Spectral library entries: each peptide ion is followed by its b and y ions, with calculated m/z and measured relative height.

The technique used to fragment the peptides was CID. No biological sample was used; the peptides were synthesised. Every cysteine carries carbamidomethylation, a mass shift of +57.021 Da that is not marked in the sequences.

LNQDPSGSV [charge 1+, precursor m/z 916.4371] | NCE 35
799.358 | 1.000 b8
446.225 | 0.860 y5
712.326 | 0.260 b7
689.310 | 0.240 y7
561.251 | 0.210 y6
655.305 | 0.110 b6
471.220 | 0.090 b4
803.353 | 0.050 y8
568.273 | 0.020 b5
356.193 | 0.010 b3

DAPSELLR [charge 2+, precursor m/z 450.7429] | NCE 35
357.711 | 1.000 y6 2+
714.414 | 0.130 y6
187.071 | 0.050 b2
617.362 | 0.030 y5
175.119 | 0.010 y1
288.203 | 0.010 y2
401.287 | 0.010 y3
530.330 | 0.010 y4
726.367 | 0.010 b7

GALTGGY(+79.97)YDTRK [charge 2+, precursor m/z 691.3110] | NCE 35
570.740 | 1.000 y9 2+
682.352 | 0.730 y5
1039.424 | 0.650 y8
627.282 | 0.470 y10 2+
520.216 | 0.270 y8 2+
982.403 | 0.250 y7
1140.472 | 0.250 y9
404.262 | 0.220 y3
618.258 | 0.180 b11 2+
978.360 | 0.140 b9
343.198 | 0.110 b4
925.382 | 0.090 y6
491.705 | 0.070 y7 2+
519.289 | 0.070 y4
1235.509 | 0.060 b11
662.800 | 0.050 y11 2+
242.150 | 0.040 b3
1253.556 | 0.040 y10
400.219 | 0.030 b5
863.333 | 0.030 b8
303.214 | 0.020 y2
457.241 | 0.010 b6
700.270 | 0.010 b7

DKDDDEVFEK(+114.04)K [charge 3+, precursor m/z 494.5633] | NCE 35
665.362 | 1.000 y4
718.253 | 0.750 b6
333.184 | 0.690 y4 2+
817.321 | 0.430 b7
518.293 | 0.410 y3
389.251 | 0.210 y2
382.719 | 0.190 y5 2+
409.164 | 0.150 b7 2+
482.698 | 0.150 b8 2+
359.630 | 0.100 b6 2+
589.210 | 0.090 b5
619.780 | 0.080 y9 2+
668.289 | 0.060 b10 2+
474.183 | 0.050 b4
562.267 | 0.050 y8 2+
764.430 | 0.050 y5
547.220 | 0.040 b9 2+
244.129 | 0.030 b2
447.240 | 0.030 y6 2+
195.129 | 0.020 y2 2+
964.389 | 0.020 b8
259.650 | 0.010 y3 2+
295.109 | 0.010 b5 2+
504.753 | 0.010 y7 2+
1093.432 | 0.010 b9

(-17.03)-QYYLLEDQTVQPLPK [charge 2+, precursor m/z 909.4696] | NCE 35
454.302 | 1.000 y4
582.361 | 0.720 y5
1236.578 | 0.490 b10
1025.563 | 0.420 y9
551.250 | 0.390 b4
1154.605 | 0.390 y10
664.334 | 0.380 b5
455.771 | 0.340 y8 2+
1137.510 | 0.320 b9
782.477 | 0.230 y7
793.377 | 0.230 b6
681.429 | 0.210 y6
438.166 | 0.160 b3
1267.689 | 0.140 y11
1364.637 | 0.130 b11
1574.774 | 0.110 b13
690.890 | 0.090 y12 2+
772.422 | 0.090 y13 2+
1036.462 | 0.090 b8
853.954 | 0.060 y14 2+
357.250 | 0.040 y3
634.348 | 0.040 y11 2+
577.806 | 0.020 y10 2+
1461.690 | 0.020 b12

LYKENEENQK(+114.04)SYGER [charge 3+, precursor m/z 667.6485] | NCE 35
611.278 | 1.000 y5
862.895 | 0.570 y13 2+
612.784 | 0.310 y9 2+
524.246 | 0.290 y4
853.416 | 0.290 y6
648.335 | 0.240 b5
361.183 | 0.200 y3
548.263 | 0.200 y8 2+
798.848 | 0.190 y12 2+
695.833 | 0.180 b10 2+
777.378 | 0.120 b6
906.420 | 0.120 b7
734.327 | 0.110 y11 2+
944.427 | 0.110 y14 2+
427.212 | 0.100 y6 2+
491.241 | 0.090 y7 2+
534.292 | 0.080 b4
913.913 | 0.080 b14 2+
739.350 | 0.070 b11 2+
1020.463 | 0.070 b8
277.155 | 0.060 b2
820.881 | 0.060 b12 2+
1148.522 | 0.060 b9
453.714 | 0.050 b7 2+
981.475 | 0.040 y7
1095.518 | 0.040 y8
574.765 | 0.030 b9 2+
677.305 | 0.030 y10 2+
304.162 | 0.020 y2
405.250 | 0.020 b3
510.735 | 0.020 b8 2+
849.392 | 0.020 b13 2+

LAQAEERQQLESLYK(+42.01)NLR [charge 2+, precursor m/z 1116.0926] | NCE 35
935.531 | 1.000 y7
859.963 | 0.930 y13 2+
1296.654 | 0.780 b11
795.442 | 0.600 y12 2+
1433.775 | 0.360 y11
1064.573 | 0.280 y8
1177.658 | 0.260 y9
1305.716 | 0.240 y10
1659.834 | 0.200 b14
798.410 | 0.180 b7
1496.770 | 0.180 b13
735.415 | 0.170 y5
1054.528 | 0.160 b9
1167.612 | 0.160 b10
960.003 | 0.140 y15 2+
1829.939 | 0.140 b15
848.499 | 0.120 y6
572.352 | 0.100 y4
926.469 | 0.090 b8
1383.686 | 0.080 b12
1943.982 | 0.080 b16
924.484 | 0.060 y14 2+
1024.032 | 0.060 y16 2+
402.246 | 0.050 y3
1059.551 | 0.050 y17 2+
642.309 | 0.040 b6
830.420 | 0.030 b14 2+
915.473 | 0.030 b15 2+
1029.037 | 0.030 b17 2+
717.391 | 0.020 y11 2+
972.495 | 0.010 b16 2+
1589.876 | 0.010 y12
1847.961 | 0.010 y14

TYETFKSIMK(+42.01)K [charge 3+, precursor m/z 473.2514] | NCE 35
577.318 | 1.000 y9 2+
658.850 | 0.170 y10 2+
512.797 | 0.120 y8 2+
265.118 | 0.100 b2
448.259 | 0.050 y3
462.273 | 0.030 y7 2+
648.375 | 0.030 y5
394.161 | 0.020 b3
561.343 | 0.010 y4
636.321 | 0.010 b10 2+

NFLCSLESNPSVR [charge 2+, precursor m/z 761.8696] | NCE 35
458.272 | 1.000 y4
659.347 | 0.770 y6
788.390 | 0.740 y7
375.203 | 0.720 b3
1148.536 | 0.670 y10
988.506 | 0.610 y9
572.315 | 0.500 y5
1065.467 | 0.380 b9
631.314 | 0.350 y11 2+
735.349 | 0.260 b6
901.474 | 0.250 y8
864.392 | 0.240 b7
1261.620 | 0.200 y11
951.424 | 0.190 b8
535.233 | 0.130 b4
622.265 | 0.110 b5
1348.620 | 0.100 b12
262.119 | 0.090 b2
704.848 | 0.090 y12 2+
274.187 | 0.070 y2
361.219 | 0.050 y3
574.772 | 0.050 y10 2+
1249.552 | 0.050 b11
330.177 | 0.030 y6 2+
1162.520 | 0.030 b10
494.757 | 0.010 y9 2+

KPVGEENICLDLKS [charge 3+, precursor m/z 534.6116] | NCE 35
481.752 | 1.000 y8 2+
748.893 | 0.667 b13 2+
735.371 | 0.448 y6
514.247 | 0.354 b9 2+
575.340 | 0.312 y5
434.232 | 0.281 b8 2+
628.303 | 0.271 b11 2+
684.845 | 0.250 b12 2+
462.256 | 0.188 y4
737.366 | 0.177 y13 2+
368.189 | 0.167 y6 2+
511.287 | 0.167 b5
754.373 | 0.167 b7
570.790 | 0.135 b10 2+
688.840 | 0.125 y12 2+
424.731 | 0.115 y7 2+
867.457 | 0.104 b8
347.229 | 0.094 y3
382.245 | 0.073 b4
640.330 | 0.073 b6
639.306 | 0.062 y11 2+
234.145 | 0.052 y2
377.690 | 0.052 b7 2+
848.455 | 0.042 y7
226.155 | 0.031 b2
256.147 | 0.031 b5 2+
288.174 | 0.031 y5 2+
325.223 | 0.031 b3
546.274 | 0.031 y9 2+
610.795 | 0.031 y10 2+
962.498 | 0.031 y8
320.669 | 0.021 b6 2+
231.632 | 0.010 y4 2+
1027.488 | 0.010 b9
1368.683 | 0.010 b12

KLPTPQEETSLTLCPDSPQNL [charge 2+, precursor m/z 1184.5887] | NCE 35
1598.809 | 1.000 b14
1438.779 | 0.790 b13
770.368 | 0.690 y7
930.399 | 0.670 y8
1224.647 | 0.430 b11
1144.530 | 0.310 y10
1897.921 | 0.230 b17
471.256 | 0.210 y4
1325.695 | 0.190 b12
1119.041 | 0.170 b20 2+
1043.483 | 0.140 y9
1810.889 | 0.130 b16
1062.020 | 0.100 b19 2+
558.288 | 0.090 y5
1024.531 | 0.090 b9
1111.563 | 0.090 b10
1928.891 | 0.080 y17
923.483 | 0.060 b8
1257.614 | 0.050 y11
1344.646 | 0.050 y12
794.441 | 0.030 b7
1445.694 | 0.030 y13
440.287 | 0.020 b4
799.908 | 0.020 b14 2+
905.948 | 0.020 b16 2+
949.464 | 0.020 b17 2+
997.991 | 0.020 b18 2+
1574.737 | 0.020 y14
665.398 | 0.010 b6

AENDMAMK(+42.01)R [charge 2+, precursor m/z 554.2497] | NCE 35
547.302 | 1.000 y4
476.265 | 0.830 y3
907.412 | 0.690 y7
454.210 | 0.550 y7 2+
678.343 | 0.510 y5
345.224 | 0.360 y2
793.370 | 0.290 y6
430.157 | 0.270 b4
632.234 | 0.270 b6
933.380 | 0.180 b8
201.087 | 0.170 b2
763.275 | 0.120 b7
175.119 | 0.090 y1
315.130 | 0.070 b3
518.731 | 0.070 y8 2+
561.197 | 0.060 b5
339.675 | 0.010 y5 2+
397.188 | 0.010 y6 2+